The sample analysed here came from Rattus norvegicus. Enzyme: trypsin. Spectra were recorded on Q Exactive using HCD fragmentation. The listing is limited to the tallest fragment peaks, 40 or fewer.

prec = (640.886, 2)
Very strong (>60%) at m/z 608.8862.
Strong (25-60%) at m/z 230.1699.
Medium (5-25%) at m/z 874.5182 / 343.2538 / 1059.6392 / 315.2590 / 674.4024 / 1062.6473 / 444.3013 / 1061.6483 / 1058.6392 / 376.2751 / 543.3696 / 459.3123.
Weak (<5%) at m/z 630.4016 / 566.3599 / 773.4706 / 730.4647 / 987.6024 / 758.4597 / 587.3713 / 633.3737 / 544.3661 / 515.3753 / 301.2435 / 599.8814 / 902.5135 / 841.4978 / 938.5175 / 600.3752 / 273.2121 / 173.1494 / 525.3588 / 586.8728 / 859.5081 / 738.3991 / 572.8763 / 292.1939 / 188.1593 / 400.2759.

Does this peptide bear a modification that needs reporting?
Yes. Mods: a TMT 6/10/11-plex tag on the N-terminus, oxidation on M6 and a TMT 6/10/11-plex tag on K7.

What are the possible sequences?
- (tmt)-ITVSQM(ox)K(tmt) | 99%

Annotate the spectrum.
376.2751: y1; 738.3991: y4; 938.5175: y6; 343.2538: b1; 444.3013: b2; 543.3696: b3; 630.4016: b4; 758.4597: b5; 459.3123: y2-CH4SO; 587.3713: y3-CH4SO; 674.4024: y4-CH4SO; 773.4706: y5-CH4SO; 874.5182: y6-CH4SO; 525.3588: b3-H2O; 841.4978: b6-CH4SO; 315.2590: a1; 515.3753: a3; 730.4647: a5; 608.8862: precursor-CH4SO(2+); 230.1699: whole tag